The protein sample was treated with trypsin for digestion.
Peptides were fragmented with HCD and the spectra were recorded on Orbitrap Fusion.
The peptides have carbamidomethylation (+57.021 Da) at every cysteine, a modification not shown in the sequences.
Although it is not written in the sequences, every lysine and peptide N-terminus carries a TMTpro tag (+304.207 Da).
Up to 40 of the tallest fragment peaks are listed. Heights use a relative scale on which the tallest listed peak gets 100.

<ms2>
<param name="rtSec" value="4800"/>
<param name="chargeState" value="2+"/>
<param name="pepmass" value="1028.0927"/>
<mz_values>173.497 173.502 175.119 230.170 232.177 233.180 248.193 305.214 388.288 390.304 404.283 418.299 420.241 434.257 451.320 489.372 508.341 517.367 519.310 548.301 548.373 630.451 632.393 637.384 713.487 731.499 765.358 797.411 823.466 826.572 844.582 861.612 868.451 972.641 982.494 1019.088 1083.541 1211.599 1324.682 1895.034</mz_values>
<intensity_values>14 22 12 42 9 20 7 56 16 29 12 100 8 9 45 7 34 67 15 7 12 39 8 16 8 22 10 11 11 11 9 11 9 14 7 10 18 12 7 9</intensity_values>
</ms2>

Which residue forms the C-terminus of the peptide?
That is lysine (K).

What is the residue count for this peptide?
13 residues in total.

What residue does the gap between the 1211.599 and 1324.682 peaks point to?
The spacing of 113.083 matches leucine or isoleucine (L/I), whose residue mass is 113.084.

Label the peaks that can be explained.
451.320 y1, 508.341 y2, 637.384 y3, 797.411 y4, 868.451 y5, 982.494 y6, 1083.541 y7, 1211.599 y8, 1324.682 y9, 418.299 b1, 517.367 b2, 630.451 b3, 731.499 b4, 844.582 b5, 972.641 b6, 713.487 b4-H2O, 826.572 b5-H2O, 390.304 a1, 489.372 a2, 1019.088 parent-H2O²⁺, 305.214 cleaved tag

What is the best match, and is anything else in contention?
LVLTLQTNACEGK [99%]

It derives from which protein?
Neuroendocrine convertase 2 (Pcsk2, P28841), residues 484 to 496.